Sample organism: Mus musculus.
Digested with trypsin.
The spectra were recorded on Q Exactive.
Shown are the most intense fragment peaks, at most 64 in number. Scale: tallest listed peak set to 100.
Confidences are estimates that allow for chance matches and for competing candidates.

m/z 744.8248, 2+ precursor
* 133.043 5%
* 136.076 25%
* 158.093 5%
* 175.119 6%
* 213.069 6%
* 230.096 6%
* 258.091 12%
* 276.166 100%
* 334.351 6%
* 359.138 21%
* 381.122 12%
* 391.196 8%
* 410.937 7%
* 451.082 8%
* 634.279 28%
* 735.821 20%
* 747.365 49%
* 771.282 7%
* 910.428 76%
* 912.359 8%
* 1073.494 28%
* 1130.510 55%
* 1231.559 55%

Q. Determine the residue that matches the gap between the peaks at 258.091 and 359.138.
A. Gap: 101.047 | Match: threonine (T) | Residue mass: 101.048

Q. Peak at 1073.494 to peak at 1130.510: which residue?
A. A difference of 57.016 is observed; it matches glycine (G), residue mass 57.021.

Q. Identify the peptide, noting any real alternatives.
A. C[+57.0215]PTGYYLNEDTR
Assignment confidence: 99%

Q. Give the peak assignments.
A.
- a1, 133.043
- Imm-Y, 136.076
- y1-NH3, 158.093
- y1, 175.119
- a2, 230.096
- b2, 258.091
- y2, 276.166
- b3, 359.138
- y3, 391.196
- y5, 634.279
- prec-H2O 2+, 735.821
- y6, 747.365
- y7, 910.428
- y8, 1073.494
- y9, 1130.510
- y10, 1231.559

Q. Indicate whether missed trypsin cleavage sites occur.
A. None were missed.

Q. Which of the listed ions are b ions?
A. b2 and b3.

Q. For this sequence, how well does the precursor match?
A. Error 0.0 ppm vs. calculated m/z 744.8248.